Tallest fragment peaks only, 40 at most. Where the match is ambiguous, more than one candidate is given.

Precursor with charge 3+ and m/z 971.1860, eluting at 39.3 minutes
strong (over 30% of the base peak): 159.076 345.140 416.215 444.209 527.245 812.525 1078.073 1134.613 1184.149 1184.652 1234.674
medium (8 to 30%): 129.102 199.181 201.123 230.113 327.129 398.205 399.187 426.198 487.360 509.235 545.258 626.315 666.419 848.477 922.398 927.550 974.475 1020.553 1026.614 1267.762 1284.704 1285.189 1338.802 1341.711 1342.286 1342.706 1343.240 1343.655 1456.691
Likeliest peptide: TGADVTVLDNMVYGHAGALVDPEVKLVK (90%)
PTMs: none
Formula: C129H211N33O41S
Monoisotopic mass: 2910.5161 Da
Error: +6.9 ppm
Intensity explained: 83%
Bond coverage: 15 of 27
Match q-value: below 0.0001
Source protein: UDP-glucose 4-epimerase (Amuc_1125, B2UR66)
Location: 23-50
Taxon: Akkermansia muciniphila
Peak labels:
- 487.360: y4
- 812.525: y7
- 927.550: y8
- 1026.614: y9
- 1267.762: y12
- 1338.802: y13
- 848.477: y16++
- 1020.553: y19++
- 1078.073: y20++
- 1134.613: y21++
- 1184.149: y22++
- 1234.674: y23++
- 1341.711: y25++
- 159.076: b2
- 230.113: b3
- 345.140: b4
- 444.209: b5
- 545.258: b6
- 129.102: y1-H2O
- 327.129: b4-H2O
- 426.198: b5-H2O
- 527.245: b6-H2O
- 626.315: b7-H2O
- 416.215: a5
- 201.123: int. VT
- 666.419: int. PEVKLV
- 1184.652: y22++ M+1

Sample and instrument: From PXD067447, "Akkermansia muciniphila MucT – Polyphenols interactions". The material is from Akkermansia muciniphila ATCC BAA-835. The sample: strain: MucT (ATCC BAA-835); material: cells; medium: basal medium; treatment: vehicle control; time: 12 h. Cleavage enzyme: trypsin. MS instrument: Orbitrap Exploris 480 | fragmentation: HCD.